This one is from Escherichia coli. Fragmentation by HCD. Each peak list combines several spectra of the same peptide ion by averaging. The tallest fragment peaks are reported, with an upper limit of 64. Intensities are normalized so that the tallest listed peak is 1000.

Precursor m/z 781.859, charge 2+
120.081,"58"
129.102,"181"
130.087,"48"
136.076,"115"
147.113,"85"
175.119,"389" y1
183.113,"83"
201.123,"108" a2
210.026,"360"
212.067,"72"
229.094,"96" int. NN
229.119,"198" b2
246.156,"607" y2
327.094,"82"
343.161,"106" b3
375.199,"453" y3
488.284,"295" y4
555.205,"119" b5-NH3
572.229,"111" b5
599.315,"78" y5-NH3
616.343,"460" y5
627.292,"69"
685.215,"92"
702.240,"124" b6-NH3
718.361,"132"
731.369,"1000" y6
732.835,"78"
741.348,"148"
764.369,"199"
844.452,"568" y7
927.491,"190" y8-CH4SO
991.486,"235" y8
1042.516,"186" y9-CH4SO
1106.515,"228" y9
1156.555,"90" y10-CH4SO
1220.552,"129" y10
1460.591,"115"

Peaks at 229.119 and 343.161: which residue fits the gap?
The gap is 114.042, which matches asparagine (N), residue mass 114.043.

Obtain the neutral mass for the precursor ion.
M = (m/z − 1.00728) × 2 = 1561.703 Da.

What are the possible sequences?
LDNNDM(+15.99)IDQLEAR - confident, 99%

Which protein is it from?
4-hydroxy-3-methylbut-2-en-1-yl diphosphate synthase (flavodoxin) (ispG, P62620), residues 339 to 351.

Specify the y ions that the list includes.
y1, y2, y3, y4, y5, y6, y7, y8, y9 and y10.

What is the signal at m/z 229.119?
Peak m/z 229.119 -> b2: the first 2 residues (LD), charge 1+.

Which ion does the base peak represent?
The annotation at m/z 731.369 is y6, which stands for the last 6 residues (DQLEAR), charge 1+.